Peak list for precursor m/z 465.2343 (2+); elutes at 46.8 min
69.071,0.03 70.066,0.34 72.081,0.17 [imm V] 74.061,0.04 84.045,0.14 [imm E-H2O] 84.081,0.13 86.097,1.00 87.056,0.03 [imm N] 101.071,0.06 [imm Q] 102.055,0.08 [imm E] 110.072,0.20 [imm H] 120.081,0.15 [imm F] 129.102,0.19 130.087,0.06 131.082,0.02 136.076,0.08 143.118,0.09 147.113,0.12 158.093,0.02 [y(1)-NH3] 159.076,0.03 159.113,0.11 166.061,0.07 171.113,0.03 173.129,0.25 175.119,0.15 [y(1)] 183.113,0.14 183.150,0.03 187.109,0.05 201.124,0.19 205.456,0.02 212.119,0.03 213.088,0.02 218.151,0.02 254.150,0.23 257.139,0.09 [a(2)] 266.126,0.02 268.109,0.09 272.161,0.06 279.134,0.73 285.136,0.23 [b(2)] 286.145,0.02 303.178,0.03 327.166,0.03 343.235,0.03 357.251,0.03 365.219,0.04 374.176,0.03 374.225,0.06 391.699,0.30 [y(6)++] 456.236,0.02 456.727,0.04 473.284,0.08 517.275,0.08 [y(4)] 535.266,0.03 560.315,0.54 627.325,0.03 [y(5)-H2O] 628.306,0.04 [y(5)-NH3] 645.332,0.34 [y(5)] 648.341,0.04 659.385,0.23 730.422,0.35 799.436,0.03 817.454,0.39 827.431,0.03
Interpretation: FHQENVR
How sure: very likely
Modified residues: none | Formula: C40H60N14O12 | Cleavages seen: 4 of 6 | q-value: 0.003 | Taxon: Homo sapiens | Measured neutral mass: 928.454 Da

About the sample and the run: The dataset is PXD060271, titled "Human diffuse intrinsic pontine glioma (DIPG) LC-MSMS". Source organism: Homo sapiens. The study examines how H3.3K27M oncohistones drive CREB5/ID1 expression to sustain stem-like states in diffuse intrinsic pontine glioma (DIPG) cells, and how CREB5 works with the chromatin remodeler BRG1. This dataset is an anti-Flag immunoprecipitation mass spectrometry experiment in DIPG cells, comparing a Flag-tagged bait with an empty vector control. The sample: material: cells; extract: anti-Flag immunoprecipitation. Enzymatic digestion was performed using trypsin. Fragmentation by HCD; spectra measured on Q Exactive HF.